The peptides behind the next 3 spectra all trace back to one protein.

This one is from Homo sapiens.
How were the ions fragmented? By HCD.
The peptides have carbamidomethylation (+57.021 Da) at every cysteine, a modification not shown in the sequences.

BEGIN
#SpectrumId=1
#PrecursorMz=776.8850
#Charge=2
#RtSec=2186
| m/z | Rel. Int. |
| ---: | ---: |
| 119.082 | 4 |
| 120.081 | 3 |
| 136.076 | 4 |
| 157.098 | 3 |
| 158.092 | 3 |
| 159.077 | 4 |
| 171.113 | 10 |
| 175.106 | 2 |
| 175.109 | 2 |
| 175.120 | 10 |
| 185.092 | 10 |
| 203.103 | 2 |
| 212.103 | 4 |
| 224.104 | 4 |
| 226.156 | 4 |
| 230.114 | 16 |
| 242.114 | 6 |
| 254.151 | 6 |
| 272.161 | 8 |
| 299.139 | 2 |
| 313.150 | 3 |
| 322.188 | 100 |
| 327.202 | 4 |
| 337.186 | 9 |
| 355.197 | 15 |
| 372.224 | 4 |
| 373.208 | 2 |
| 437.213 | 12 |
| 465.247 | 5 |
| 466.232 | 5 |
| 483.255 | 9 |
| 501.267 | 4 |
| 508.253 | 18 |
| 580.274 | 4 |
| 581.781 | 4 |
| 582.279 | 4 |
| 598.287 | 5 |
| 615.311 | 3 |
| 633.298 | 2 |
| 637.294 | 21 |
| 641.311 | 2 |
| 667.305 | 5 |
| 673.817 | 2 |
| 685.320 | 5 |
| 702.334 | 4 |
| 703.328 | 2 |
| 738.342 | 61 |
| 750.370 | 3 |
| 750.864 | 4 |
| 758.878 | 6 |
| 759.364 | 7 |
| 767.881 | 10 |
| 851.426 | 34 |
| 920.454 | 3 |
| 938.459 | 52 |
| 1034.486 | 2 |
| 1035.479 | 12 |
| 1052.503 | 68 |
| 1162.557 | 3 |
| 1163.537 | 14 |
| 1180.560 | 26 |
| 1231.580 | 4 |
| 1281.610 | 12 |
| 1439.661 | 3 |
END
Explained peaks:
175.12	y1
322.19	y2
437.21	y3
508.25	y4
637.29	y5
738.34	y6
851.43	y7
938.46	y8
1052.50	y9
1180.56	y10
1281.61	y11
641.31	y11^2
171.11	b2
272.16	b3
373.21	b4
501.27	b5
615.31	b6
1231.58	b12
158.09	y1-17
920.45	y8-18
1034.49	y9-18
1035.48	y9-17
1162.56	y10-18
1163.54	y10-17
581.78	y10-18^2
254.15	b3-18
355.20	b4-18
483.26	b5-18
598.29	b6-17
685.32	b7-17
767.88	parent-18^2
159.08	internal GT
175.11	internal TT-28
185.09	internal TT-18
203.10	internal TT
212.10	internal TQ-18
230.11	internal TQ
120.08	imm(F)
582.28	y10-18^2 iso1
Likeliest peptide: LGTTQNSLTEADFR, probability 99%

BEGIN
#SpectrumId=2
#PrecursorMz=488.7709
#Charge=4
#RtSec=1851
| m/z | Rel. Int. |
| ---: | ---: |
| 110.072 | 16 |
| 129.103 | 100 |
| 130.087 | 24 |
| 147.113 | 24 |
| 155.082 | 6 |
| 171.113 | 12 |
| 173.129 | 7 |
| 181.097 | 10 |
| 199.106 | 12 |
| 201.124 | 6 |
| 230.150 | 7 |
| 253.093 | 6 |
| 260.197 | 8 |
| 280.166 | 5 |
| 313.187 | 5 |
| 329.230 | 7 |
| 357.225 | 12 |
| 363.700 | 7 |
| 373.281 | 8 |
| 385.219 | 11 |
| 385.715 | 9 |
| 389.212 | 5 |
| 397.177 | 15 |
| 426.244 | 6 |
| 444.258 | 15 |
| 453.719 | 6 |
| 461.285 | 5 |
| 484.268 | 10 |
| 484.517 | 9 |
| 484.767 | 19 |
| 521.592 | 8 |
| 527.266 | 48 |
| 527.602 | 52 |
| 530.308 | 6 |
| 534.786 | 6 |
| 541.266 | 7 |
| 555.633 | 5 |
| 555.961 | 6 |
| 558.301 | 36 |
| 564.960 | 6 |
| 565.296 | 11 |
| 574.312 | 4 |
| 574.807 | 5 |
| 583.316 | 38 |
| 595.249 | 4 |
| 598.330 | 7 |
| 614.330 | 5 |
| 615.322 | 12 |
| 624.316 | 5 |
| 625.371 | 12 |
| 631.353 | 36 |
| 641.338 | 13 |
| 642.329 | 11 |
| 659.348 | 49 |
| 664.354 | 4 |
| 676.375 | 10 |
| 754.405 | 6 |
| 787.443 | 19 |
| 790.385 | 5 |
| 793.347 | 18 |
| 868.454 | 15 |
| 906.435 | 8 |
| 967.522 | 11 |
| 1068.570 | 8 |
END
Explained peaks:
147.11	y1
260.20	y2
373.28	y3
625.37	y5
313.19	y5^2
754.41	y6
868.45	y7
967.52	y8
484.27	y8^2
1068.57	y9
534.79	y9^2
583.32	y10^2
389.21	y10^3
357.23	b3
444.26	b4
558.30	b5
659.35	b6
787.44	b7
664.35	b12^2
527.27	b14^3
564.96	b15^3
129.10	y1-18
130.09	y1-17
574.31	y10-18^2
574.81	y10-17^2
426.24	b4-18
641.34	b6-18
385.22	b7-18^2
385.72	b7-17^2
484.77	b9-17^2
329.23	a3
530.31	a5
631.35	a6
484.52	parent-17^4
171.11	internal PT-28
173.13	internal SL-28
181.10	internal PT-18
199.11	internal PT
201.12	internal SL
230.15	internal TK
253.09	internal HD
541.27	internal PTVNE
110.07	imm(H)
527.60	b14^3 iso1
565.30	b15^3 iso1
Likeliest peptide: RSLSNTKPTVNEHDLLK, probability 99%

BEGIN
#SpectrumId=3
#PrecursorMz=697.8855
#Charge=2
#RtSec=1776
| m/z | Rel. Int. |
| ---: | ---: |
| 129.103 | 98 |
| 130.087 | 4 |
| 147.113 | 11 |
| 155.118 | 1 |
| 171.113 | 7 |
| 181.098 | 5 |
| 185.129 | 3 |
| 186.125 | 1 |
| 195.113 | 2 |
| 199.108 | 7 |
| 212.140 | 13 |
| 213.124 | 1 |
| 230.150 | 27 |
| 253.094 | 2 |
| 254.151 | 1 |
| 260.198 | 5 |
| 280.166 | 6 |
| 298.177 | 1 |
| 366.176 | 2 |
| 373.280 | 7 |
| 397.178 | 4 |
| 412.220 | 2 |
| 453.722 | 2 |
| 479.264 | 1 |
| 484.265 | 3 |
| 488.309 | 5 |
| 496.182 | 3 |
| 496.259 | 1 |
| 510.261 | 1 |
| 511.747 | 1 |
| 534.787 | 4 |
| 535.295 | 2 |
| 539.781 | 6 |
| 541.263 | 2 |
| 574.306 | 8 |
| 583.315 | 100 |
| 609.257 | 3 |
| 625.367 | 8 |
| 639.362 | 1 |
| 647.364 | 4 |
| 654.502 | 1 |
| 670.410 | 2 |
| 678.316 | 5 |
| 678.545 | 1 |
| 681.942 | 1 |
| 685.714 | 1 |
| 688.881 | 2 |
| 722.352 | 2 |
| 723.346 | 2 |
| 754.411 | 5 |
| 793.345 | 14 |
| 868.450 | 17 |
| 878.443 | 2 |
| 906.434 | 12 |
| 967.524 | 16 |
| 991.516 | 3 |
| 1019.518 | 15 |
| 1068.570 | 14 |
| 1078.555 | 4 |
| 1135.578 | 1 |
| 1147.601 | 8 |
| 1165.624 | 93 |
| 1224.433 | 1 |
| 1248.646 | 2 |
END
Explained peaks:
147.11	y1
260.20	y2
373.28	y3
488.31	y4
625.37	y5
754.41	y6
868.45	y7
967.52	y8
484.27	y8^2
1068.57	y9
534.79	y9^2
1165.62	y10
583.32	y10^2
647.36	y11^2
230.15	b2
511.75	b9^2
1135.58	b10
129.10	y1-18
130.09	y1-17
574.31	y10-18^2
212.14	b2-18
213.12	b2-17
688.88	parent-18^2
171.11	internal PT-28
181.10	internal PT-18
199.11	internal PT
253.09	internal HD
280.17	internal PTV-18
298.18	internal PTV
366.18	internal HDL
412.22	internal PTVN
479.26	internal HDLL
496.18	internal NEHD
541.26	internal PTVNE
Likeliest peptide: TKPTVNEHDLLK, probability 99%

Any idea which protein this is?
Vacuolar protein sorting-associated protein 4B (VPS4B, O75351).

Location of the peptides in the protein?
LGTTQNSLTEADFR (314-327), RSLSNTKPTVNEHDLLK (416-432), TKPTVNEHDLLK (421-432).

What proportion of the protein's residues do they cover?
Coverage = 31/444 residues = 7%.